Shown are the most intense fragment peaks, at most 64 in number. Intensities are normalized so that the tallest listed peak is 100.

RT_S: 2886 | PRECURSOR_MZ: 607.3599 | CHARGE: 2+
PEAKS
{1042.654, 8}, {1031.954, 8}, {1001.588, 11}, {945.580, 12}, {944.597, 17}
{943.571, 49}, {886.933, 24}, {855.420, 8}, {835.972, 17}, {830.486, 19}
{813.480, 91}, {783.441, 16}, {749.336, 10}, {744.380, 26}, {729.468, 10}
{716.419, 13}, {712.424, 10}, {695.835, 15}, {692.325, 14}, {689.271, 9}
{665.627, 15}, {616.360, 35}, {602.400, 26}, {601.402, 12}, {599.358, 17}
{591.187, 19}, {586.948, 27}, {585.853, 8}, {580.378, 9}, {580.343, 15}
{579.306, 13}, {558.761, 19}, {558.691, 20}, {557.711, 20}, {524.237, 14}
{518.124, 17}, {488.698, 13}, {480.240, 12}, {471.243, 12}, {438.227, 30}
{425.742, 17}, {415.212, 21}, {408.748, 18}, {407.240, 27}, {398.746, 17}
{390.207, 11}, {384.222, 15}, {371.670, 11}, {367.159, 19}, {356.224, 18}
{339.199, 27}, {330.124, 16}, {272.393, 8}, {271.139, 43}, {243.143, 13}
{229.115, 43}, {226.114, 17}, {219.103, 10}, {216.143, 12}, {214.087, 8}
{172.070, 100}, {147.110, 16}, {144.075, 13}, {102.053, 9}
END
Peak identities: 147.110 (y1) | 616.360 (y5) | 830.486 (y7) | 943.571 (y8) | 1042.654 (y9) | 172.070 (b1) | 271.139 (b2) | 384.222 (b3) | 712.424 (y6-NH3) | 813.480 (y7-NH3) | 407.240 (y7-NH3(2+)) | 580.343 (b5-H2O) | 144.075 (a1) | 243.143 (a2) | 356.224 (a3) | 102.053 (Imm-E)
Proposed sequence: [Carbamyl]-QVITLLNELK
Certainty: 0.90
Modifications: carbamylation on the N-terminus
Formula: C54H96N14O17
Precursor mass error: -2.1 ppm
Explained intensity: 39%
Bond coverage: 5 of 9
Source protein: 3-ketoacyl-CoA thiolase, peroxisomal (ACAA1, P09110)
Location: 386-395
Organism: Homo sapiens
Observed mass: 1212.705 Da
Stretches of unproven order: T4-L5, L6-L9

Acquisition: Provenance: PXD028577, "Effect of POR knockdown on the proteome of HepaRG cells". Sample source (organism): Homo sapiens. Recorded for this sample: strain: HepaRG; material: differentiated HepaRG cells. Digestion protease: trypsin. Instrument = 6550 iFunnel Q-TOF LC/MS.